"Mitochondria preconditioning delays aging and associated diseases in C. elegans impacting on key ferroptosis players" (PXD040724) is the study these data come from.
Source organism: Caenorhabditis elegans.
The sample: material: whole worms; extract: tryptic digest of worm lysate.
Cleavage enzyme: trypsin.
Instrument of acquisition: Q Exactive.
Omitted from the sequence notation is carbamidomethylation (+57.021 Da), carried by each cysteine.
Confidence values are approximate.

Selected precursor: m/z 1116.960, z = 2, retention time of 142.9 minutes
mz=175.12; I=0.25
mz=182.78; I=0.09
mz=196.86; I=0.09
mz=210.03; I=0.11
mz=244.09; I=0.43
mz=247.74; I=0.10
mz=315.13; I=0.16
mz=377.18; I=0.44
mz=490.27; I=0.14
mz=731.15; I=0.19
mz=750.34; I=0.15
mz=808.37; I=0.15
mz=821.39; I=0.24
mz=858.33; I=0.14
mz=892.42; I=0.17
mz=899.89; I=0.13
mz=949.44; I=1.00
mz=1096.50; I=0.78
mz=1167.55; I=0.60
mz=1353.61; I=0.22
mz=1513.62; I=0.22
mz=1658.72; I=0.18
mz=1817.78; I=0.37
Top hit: DQATCGSCWAFGAAEMISDR
Chance of being right: 99%
PTMs: only the fixed ones
Theoretical neutral mass: 2231.9034 Da
Bond coverage: 12 of 19
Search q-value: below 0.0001
From protein: Gut-specific cysteine proteinase (cpr-1, P25807)
Fragment assignments:
mz=175.12; I=0.25; ann=y1
mz=182.78; I=0.09; ann=n/a
mz=196.86; I=0.09; ann=n/a
mz=210.03; I=0.11; ann=n/a
mz=244.09; I=0.43; ann=b2
mz=247.74; I=0.10; ann=n/a
mz=315.13; I=0.16; ann=b3
mz=377.18; I=0.44; ann=y3
mz=490.27; I=0.14; ann=y4
mz=731.15; I=0.19; ann=n/a
mz=750.34; I=0.15; ann=y6
mz=808.37; I=0.15; ann=n/a
mz=821.39; I=0.24; ann=y7
mz=858.33; I=0.14; ann=n/a
mz=892.42; I=0.17; ann=y8
mz=899.89; I=0.13; ann=n/a
mz=949.44; I=1.00; ann=y9
mz=1096.50; I=0.78; ann=y10
mz=1167.55; I=0.60; ann=y11
mz=1353.61; I=0.22; ann=y12
mz=1513.62; I=0.22; ann=n/a
mz=1658.72; I=0.18; ann=n/a
mz=1817.78; I=0.37; ann=n/a